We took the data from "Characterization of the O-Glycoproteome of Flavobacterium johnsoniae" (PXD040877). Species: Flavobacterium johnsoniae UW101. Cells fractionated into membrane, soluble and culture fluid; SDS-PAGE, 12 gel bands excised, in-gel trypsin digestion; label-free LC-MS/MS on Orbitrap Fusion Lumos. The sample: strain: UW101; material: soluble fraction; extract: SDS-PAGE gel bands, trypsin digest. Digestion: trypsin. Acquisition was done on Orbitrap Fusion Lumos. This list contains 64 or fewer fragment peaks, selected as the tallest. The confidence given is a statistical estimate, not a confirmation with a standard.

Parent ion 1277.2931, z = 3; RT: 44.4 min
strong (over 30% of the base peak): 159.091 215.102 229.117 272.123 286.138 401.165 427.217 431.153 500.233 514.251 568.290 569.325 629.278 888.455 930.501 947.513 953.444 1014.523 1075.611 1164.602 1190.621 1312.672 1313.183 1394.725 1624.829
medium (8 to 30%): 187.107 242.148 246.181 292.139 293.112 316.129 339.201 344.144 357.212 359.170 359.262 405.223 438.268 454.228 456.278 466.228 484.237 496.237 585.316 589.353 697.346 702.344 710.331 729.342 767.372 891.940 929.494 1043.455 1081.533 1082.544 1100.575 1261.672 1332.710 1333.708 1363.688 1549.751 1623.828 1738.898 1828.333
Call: VDGLDLDWEYPSIEGLPGHLYQAADKPNFTELVK
Confidence: good, 90%
Mods: none
Chemical formula: C176H261N41O55
Calculated mass: 3828.8887 Da
Matched intensity: 61%
Cleavages seen: 15 of 33
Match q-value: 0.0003
Protein: chitinase (Fjoh_4757, A5FAK7)
Location: 128-161
Organism: Flavobacterium johnsoniae
Neutral mass: 3828.857 Da
Order taken from the database: V1-D2, L4-D5, L6-E9, P11-L16, P17-L20, Y21-Q22, P27-F29, T30-E31, V33-K34
Peaks accounted for:
* 246.181 = y(2) +VK
* 359.262 = y(3) +L
* 589.353 = y(5) +TE
* 947.513 = y(8) +PNF
* 1075.611 = y(9) +K
* 1190.621 = y(10) +D
* 1261.672 = y(11) +A
* 1332.710 = y(12) +A
* 1623.828 = y(14) +YQ
* 1014.523 = y(18)++
* 1312.672 = y(24)++
* 215.102 = b(2) +VD
* 272.123 = b(3) +G
* 500.233 = b(5) +LD
* 1043.455 = b(9)
* 929.494 = y(8)-H2O
* 710.331 = b(7)-H2O
* 187.107 = a(2)
* 286.138 = internal-DGL
* 292.139 = internal-PGH
* 344.144 = internal-DLD
* 359.170 = internal-PNF
* 401.165 = internal-DGLD
* 405.223 = internal-LPGH
* 427.217 = internal-PSIE
* 431.153 = internal-DWE
* 484.237 = internal-PSIEG
* 702.344 = internal-PNFTEL
* 159.091 = W immonium
* 930.501 = y(8)-H2O iso1
* 1313.183 = y(24)++ iso1
* 1333.708 = y(12) iso1
* 1624.829 = y(14) iso1